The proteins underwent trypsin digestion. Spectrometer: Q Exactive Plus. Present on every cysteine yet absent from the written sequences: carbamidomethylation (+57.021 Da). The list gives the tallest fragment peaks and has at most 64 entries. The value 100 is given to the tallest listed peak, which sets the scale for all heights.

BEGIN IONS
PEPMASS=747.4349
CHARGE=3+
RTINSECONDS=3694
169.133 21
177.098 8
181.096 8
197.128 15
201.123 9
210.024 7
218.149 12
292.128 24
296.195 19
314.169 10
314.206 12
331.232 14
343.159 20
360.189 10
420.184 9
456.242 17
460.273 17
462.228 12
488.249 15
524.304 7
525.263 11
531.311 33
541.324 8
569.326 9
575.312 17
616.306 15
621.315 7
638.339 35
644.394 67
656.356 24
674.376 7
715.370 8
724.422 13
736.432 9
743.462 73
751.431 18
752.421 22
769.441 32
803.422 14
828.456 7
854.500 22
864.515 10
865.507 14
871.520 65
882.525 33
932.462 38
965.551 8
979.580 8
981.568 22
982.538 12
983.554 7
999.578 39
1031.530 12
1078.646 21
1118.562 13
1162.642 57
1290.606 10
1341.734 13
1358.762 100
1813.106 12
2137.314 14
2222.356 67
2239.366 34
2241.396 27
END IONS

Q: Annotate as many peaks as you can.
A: 218.15 y2, 331.23 y3, 460.27 y4, 531.31 y5, 644.39 y6, 743.46 y7, 871.52 y8, 999.58 y9, 1162.64 y10, 1358.76 y12, 736.43 y13++, 201.12 b2, 314.21 b3, 656.36 b6, 769.44 b7, 882.53 b8, 979.58 b9, 1078.65 b10, 854.50 y8-NH3, 981.57 y9-H2O, 1341.73 y12-NH3, 296.20 b3-H2O, 524.30 b5-NH3, 751.43 b7-H2O, 752.42 b7-NH3, 864.52 b8-H2O, 865.51 b8-NH3, 169.13 internal PV-CO, 197.13 internal PV, 292.13 internal YQ, 314.17 internal LAE, 343.16 internal LND, 360.19 internal PVY, 420.18 internal YQQ, 456.24 internal LLND, 488.25 internal PVYQ, 616.31 internal PVYQQ, 715.37 internal PVYQQV

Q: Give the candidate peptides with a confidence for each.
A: LSLLNDILPVYQQVLAELAK [confident]